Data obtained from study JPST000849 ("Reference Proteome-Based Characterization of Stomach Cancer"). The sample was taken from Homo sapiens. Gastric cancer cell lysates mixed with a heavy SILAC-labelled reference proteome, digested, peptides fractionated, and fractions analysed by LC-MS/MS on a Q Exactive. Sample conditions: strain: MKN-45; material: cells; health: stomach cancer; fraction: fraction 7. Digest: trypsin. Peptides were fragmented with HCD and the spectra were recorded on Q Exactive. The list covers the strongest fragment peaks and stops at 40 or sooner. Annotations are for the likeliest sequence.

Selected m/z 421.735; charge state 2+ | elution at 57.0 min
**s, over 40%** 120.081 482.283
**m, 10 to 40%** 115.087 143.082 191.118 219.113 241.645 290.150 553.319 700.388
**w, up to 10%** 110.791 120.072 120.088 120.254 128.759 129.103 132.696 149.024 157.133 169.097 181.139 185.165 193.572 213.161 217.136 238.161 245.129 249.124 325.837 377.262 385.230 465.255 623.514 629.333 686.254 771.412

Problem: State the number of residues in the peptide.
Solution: The peptide is 8 residues long.

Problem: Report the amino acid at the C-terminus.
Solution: R, that is, arginine.

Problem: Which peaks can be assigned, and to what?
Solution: 181.139 -> y1+ +R[Label:13C(6)] | 238.161 -> y2+ +G | 385.230 -> y3+ +F | 482.283 -> y4+ +P | 241.645 -> y4++ | 553.319 -> y5+ +A | 700.388 -> y6+ +F | 143.082 -> b2+ +AA | 290.150 -> b3+ +F | 465.255 -> y4-NH3+ | 115.087 -> a2+ | 169.097 -> internal AP | 191.118 -> internal AF-CO | 217.136 -> internal PF-CO | 219.113 -> internal AF | 245.129 -> internal PF | 120.081 -> immonium F

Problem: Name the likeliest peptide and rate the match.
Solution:
1) AAFAPFGR[Label:13C(6)]	0.99

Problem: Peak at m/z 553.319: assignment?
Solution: The ion observed at m/z 553.319 is y5+. It represents the last 5 residues (APFGR), charge 1+.

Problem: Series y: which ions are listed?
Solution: y1, y2, y3, y4, y5 and y6.